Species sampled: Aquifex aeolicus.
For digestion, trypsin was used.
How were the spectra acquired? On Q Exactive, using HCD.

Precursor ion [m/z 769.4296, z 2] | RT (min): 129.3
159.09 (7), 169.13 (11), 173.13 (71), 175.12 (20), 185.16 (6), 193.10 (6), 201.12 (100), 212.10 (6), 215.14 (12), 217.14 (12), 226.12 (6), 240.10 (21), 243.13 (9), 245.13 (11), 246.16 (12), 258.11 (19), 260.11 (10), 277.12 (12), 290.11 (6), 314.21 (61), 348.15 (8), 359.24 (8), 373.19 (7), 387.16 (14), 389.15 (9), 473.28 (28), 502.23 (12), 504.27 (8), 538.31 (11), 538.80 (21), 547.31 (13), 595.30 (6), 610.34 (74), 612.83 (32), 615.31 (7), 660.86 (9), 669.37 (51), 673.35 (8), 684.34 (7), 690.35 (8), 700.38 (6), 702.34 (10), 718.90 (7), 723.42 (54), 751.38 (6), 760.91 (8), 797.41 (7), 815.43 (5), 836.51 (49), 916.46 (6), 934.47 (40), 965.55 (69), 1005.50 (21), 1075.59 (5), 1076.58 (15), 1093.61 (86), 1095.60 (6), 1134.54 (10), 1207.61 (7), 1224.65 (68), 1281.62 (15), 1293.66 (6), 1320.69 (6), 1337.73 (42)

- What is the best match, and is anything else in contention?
  TVLMQELIHNIAR (confident, 99%)

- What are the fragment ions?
  173.13 -> a2; 175.12 -> y1; 201.12 -> b2; 215.14 -> internal EL-CO; 217.14 -> internal LM-CO; 240.10 -> internal QE-H2O; 243.13 -> internal EL; 245.13 -> internal LM; 246.16 -> y2; 258.11 -> internal QE; 260.11 -> internal MQ; 314.21 -> b3; 359.24 -> y3; 373.19 -> internal LMQ; 389.15 -> internal MQE; 473.28 -> y4; 502.23 -> internal LMQE; 538.80 -> y9-NH3²⁺; 547.31 -> y9²⁺; 610.34 -> y5; 612.83 -> y10²⁺; 660.86 -> y11-NH3²⁺; 669.37 -> y11²⁺; 684.34 -> b6-H2O; 702.34 -> b6; 718.90 -> y12²⁺; 723.42 -> y6; 760.91 -> p-NH3²⁺; 797.41 -> b7-H2O; 815.43 -> b7; 836.51 -> y7; 965.55 -> y8; 1075.59 -> y9-H2O; 1076.58 -> y9-NH3; 1093.61 -> y9; 1224.65 -> y10; 1337.73 -> y11

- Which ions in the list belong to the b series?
  b2, b3, b6 and b7.

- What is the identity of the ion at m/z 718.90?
  Assignment for m/z 718.90: y12²⁺, i.e. the last 12 residues (VLMQELIHNIAR), charge 2+.